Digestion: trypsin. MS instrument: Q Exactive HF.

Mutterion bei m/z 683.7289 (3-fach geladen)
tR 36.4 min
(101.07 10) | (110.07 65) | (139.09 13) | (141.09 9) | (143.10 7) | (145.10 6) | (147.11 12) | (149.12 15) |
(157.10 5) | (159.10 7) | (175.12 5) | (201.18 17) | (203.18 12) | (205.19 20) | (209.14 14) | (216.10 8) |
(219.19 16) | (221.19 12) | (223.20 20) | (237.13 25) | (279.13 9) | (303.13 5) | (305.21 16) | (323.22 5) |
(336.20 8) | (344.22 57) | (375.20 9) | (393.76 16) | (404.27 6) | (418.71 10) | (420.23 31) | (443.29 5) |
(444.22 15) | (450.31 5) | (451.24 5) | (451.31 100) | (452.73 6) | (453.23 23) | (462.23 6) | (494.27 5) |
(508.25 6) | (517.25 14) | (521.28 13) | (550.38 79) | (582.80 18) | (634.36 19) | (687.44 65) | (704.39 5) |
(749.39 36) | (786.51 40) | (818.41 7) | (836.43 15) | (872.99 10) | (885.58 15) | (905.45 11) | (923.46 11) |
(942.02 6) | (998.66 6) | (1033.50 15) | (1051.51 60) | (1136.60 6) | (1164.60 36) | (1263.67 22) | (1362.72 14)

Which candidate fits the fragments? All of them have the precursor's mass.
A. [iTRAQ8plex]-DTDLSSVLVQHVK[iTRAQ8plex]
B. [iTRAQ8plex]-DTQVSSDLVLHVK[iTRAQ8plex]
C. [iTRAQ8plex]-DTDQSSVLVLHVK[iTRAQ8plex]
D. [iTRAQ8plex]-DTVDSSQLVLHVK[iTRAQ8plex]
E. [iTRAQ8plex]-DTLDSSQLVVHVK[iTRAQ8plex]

Option E, [iTRAQ8plex]-DTLDSSQLVVHVK[iTRAQ8plex]. b and y ions with a match: 10 for A, 8 for B, 8 for C, 8 for D and 19 for E.

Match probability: 99%
Annotation:
  451.31 y1
  550.38 y2
  110.07 imm H
  687.44 y3
  1051.51 b7
  344.22 y3(2+)
  786.51 y4
  749.39 b4
  1164.60 b8
  420.23 b1
  237.13 int(VH)
  1263.67 b9
  634.36 b3
  393.76 y4(2+)
  836.43 b5
  885.58 y5
  1033.50 b7-18
  1362.72 b10
  209.14 int(VH-28)
  521.28 b2
  905.45 b6-18
  923.46 b6
  101.07 imm Q
  216.10 int(SQ)
  336.20 int(VVH)
  818.41 b5-18
  1136.60 a8
  998.66 y6
  443.29 y5(2+)